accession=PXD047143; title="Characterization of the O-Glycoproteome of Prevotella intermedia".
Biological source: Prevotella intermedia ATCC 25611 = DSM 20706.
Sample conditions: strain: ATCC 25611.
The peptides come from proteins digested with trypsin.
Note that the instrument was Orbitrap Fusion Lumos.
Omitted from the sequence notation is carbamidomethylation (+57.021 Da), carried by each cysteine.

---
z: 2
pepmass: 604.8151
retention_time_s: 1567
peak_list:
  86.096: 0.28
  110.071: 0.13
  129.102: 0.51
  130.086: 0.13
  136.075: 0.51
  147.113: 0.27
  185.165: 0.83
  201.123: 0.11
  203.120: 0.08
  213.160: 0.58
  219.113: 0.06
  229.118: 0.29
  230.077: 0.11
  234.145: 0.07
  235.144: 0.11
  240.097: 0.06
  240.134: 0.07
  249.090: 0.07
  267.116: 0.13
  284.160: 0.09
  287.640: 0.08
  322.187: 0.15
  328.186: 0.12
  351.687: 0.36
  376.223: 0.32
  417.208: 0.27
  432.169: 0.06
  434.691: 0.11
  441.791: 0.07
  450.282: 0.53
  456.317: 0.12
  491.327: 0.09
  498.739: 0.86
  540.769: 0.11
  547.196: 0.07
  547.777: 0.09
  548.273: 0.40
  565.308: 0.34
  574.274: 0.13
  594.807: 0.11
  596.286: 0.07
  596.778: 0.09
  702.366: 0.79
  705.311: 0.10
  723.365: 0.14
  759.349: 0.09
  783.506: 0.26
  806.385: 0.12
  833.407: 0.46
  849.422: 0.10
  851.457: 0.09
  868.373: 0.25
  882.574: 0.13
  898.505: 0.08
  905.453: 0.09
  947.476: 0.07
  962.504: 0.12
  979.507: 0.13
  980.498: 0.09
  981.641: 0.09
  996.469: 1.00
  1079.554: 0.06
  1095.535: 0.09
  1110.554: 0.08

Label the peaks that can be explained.
147.113: y1 +K
450.282: y3 +FR
565.308: y4 +D
702.366: y5 +H
351.687: y5(2+)
833.407: y6 +M
417.208: y6(2+)
996.469: y7 +Y
498.739: y7(2+)
1095.535: y8 +V
548.273: y8(2+)
213.160: b2 +LV
376.223: b3 +Y
759.349: b6 +MHD
129.102: y1-H2O
130.086: y1-NH3
185.165: a2
432.169: internal YMH
547.196: internal YMHD
86.096: imm L/I
110.071: imm H
136.075: imm Y

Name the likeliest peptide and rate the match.
LVYMHDFRK, probability 0.99

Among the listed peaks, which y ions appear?
y1, y3, y4, y5, y6, y7 and y8.